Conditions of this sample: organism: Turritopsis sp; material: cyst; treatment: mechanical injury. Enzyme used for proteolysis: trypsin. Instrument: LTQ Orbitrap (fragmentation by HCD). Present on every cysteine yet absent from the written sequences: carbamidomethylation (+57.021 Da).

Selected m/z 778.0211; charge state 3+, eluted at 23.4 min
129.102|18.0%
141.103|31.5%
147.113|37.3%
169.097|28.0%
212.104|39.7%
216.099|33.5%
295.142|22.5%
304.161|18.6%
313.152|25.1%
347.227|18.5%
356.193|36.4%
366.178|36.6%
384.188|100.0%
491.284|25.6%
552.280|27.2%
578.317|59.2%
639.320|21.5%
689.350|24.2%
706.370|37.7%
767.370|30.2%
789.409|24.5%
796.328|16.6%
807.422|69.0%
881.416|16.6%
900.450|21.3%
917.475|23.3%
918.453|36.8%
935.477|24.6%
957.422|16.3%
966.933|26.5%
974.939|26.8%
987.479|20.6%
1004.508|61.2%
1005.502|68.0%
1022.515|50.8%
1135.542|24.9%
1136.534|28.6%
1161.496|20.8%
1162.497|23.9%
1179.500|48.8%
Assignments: no ion series assigned
Proposed peptide: unidentified
Precursor neutral mass: 2331.041 Da